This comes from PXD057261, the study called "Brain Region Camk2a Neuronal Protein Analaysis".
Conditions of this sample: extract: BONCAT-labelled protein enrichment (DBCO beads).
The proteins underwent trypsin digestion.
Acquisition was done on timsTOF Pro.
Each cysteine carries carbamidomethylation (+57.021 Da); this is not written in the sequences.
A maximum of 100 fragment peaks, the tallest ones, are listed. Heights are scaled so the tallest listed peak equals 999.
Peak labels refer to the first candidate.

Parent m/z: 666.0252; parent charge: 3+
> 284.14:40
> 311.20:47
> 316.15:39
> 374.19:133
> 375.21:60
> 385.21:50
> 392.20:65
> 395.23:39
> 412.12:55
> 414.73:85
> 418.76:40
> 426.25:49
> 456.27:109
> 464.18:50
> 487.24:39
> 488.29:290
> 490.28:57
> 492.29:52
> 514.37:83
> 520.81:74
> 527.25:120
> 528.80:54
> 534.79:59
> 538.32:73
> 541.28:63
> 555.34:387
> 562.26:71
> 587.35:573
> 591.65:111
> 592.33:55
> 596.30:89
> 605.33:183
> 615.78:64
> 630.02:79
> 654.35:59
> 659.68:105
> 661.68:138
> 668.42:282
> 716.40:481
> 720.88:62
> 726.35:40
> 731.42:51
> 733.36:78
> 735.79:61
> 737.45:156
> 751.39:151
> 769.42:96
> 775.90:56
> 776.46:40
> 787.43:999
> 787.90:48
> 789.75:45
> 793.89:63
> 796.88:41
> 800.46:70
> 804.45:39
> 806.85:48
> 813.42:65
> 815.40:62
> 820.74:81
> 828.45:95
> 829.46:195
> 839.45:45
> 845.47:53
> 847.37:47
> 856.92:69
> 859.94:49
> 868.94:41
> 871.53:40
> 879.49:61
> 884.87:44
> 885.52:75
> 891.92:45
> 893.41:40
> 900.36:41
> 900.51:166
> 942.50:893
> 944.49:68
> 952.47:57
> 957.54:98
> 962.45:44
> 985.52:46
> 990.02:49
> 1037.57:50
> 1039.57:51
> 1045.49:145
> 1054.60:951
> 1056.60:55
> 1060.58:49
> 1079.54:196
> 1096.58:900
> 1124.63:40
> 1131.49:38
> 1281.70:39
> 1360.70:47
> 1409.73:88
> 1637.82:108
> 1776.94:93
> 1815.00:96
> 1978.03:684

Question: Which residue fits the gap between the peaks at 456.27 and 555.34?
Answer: The interval measures 99.07 and matches valine (V), residue mass 99.07.

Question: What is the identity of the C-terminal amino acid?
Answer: R, that is, arginine.

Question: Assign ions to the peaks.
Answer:
y4+: 488.29
y5+: 587.35
y6+: 716.40
y7+: 787.43
y8+: 900.51
y9+: 957.54
y10+: 1054.60
b3+: 456.27
b4+: 555.34
b5+: 668.42
b6+: 828.45
b6++: 414.73
b7+: 942.50
b9+: 1096.58
b10++: 605.33
b12+: 1409.73
y7-H2O+: 769.42
y7-H2O++: 385.21
y10-NH3+: 1037.57
b4-NH3+: 538.32
b9-NH3+: 1079.54
a6+: 800.46
int. VLCN: 487.24

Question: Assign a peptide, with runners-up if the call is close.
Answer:
- RWLVLCNPGLAEVIAER	90%

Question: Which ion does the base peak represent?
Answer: m/z 787.43 is y7+: the last 7 residues (AEVIAER), charge 1+.